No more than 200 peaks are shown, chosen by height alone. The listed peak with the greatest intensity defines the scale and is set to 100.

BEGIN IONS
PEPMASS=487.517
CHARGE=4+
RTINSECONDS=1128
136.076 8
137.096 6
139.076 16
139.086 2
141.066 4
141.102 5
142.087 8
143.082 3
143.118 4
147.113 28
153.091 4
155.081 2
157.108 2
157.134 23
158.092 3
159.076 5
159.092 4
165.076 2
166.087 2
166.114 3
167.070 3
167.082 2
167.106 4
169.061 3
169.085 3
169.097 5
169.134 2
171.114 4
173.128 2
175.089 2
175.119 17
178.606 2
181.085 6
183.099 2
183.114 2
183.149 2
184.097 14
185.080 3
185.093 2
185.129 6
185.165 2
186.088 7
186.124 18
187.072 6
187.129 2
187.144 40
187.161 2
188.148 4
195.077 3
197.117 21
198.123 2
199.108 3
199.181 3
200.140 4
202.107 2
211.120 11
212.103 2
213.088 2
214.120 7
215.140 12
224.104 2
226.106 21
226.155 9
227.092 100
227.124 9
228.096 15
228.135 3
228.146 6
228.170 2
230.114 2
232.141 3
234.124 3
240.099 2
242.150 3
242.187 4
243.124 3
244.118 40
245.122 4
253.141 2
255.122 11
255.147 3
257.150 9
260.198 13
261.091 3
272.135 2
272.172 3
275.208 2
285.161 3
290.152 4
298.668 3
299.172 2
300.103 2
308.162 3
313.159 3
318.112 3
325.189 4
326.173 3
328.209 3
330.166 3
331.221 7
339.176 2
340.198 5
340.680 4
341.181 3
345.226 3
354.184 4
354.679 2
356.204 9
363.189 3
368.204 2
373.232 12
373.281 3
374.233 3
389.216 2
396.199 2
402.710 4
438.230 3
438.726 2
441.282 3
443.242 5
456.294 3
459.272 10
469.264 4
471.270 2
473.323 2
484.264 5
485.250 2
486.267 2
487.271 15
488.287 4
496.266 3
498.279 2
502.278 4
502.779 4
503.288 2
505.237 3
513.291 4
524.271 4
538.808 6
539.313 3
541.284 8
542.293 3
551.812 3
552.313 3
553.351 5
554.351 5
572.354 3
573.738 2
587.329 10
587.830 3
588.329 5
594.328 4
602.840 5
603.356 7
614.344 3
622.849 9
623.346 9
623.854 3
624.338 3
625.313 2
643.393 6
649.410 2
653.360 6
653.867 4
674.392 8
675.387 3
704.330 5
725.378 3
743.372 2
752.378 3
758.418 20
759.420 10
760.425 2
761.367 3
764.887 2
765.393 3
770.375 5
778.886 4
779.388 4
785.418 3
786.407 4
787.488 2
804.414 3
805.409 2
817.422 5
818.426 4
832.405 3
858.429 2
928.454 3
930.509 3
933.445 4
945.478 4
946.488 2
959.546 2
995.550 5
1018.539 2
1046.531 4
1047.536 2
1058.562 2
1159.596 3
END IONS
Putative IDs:
  ARQQGTTQAEREFALLK	99%
Mods: none; Formula: C83H139N27O27; Monoisotopic mass: 1946.0334 Da; Bond coverage: 10 of 16; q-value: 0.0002; Protein: Tetratricopeptide repeat protein (NITMOv2_3816, A0A0K2GGZ1); Location: 75-91; Taxon: Nitrospira moscoviensis; Measured neutral mass: 1946.039 Da; Residues the ladder does not order: A1-R2, A9-A14
Marked peaks: 147.11 y1 | 260.20 y2 | 373.28 y3 | 187.14 y3++ | 538.81 y9++ | 602.84 y10++ | 653.36 y11++ | 228.15 b2 | 356.20 b3 | 178.61 b3++ | 484.26 b4 | 541.28 b5 | 242.19 y2-H2O | 594.33 y10-NH3++ | 211.12 b2-NH3 | 339.18 b3-NH3 | 234.12 b4-NH3++ | 625.31 b6-NH3 | 313.16 b6-NH3++ | 363.19 b7-H2O++ | 778.89 b14-H2O++ | 328.21 a3 | 513.29 a5 | 539.31 y9++ iso1 | 653.87 y11++ iso1 | 779.39 b14-H2O++ iso1

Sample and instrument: Biological source: Nitrospira moscoviensis. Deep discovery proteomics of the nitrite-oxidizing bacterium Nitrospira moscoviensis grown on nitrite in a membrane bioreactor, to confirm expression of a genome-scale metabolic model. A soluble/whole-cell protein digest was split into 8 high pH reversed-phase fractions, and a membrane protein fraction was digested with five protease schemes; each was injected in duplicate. Sample conditions: strain: M-1; genome: NZ_CP011801.1; material: cells; medium: NOB mineral salts medium with nitrite; setting: membrane bioreactor, steady state; extract: membrane protein fraction (DDM solubilised). Proteins were cut into peptides with trypsin. Acquisition was done on Q Exactive.